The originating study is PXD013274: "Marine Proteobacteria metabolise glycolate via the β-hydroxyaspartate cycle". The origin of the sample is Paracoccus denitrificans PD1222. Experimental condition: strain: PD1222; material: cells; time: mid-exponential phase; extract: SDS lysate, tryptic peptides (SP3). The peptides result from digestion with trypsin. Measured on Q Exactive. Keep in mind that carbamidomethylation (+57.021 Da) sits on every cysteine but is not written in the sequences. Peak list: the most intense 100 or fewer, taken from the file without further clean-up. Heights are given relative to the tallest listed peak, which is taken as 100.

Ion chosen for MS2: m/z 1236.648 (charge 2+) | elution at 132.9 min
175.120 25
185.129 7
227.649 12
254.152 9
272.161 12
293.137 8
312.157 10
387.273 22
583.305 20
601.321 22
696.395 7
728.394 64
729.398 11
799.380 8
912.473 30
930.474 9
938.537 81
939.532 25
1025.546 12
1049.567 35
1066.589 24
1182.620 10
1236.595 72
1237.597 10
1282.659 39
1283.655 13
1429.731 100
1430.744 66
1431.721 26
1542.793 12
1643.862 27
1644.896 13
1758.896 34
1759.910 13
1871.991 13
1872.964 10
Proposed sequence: IASLSELDTIFTDQPLPEDLVR
Confidence in the match: almost certain
Also possible: -
Explained intensity: 79%
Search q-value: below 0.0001
Protein: Transcriptional regulator, DeoR family (Pden_2619, A1B5B2)
Protein positions: 219-240
Protein's organism: Paracoccus denitrificans
Residues the ladder does not order: I1-A2, L4-E6, T12-D13, P15-L16, P17-D19, L20-V21
Fragment ions:
- y1, 175.120
- b2, 185.129
- b3-H2O, 254.152
- b3, 272.161
- y3, 387.273
- b6-H2O, 583.305
- b6, 601.321
- b7-H2O, 696.395
- y6, 728.394
- y6 13C, 729.398
- b9-H2O, 912.473
- b9, 930.474
- y8, 938.537
- y8 13C, 939.532
- b10-H2O, 1025.546
- y9-NH3, 1049.567
- y9, 1066.589
- y11, 1282.659
- y11 13C, 1283.655
- y12, 1429.731
- y12 13C, 1430.744
- y14, 1643.862
- y15, 1758.896
- y15 13C, 1759.910
- y16, 1871.991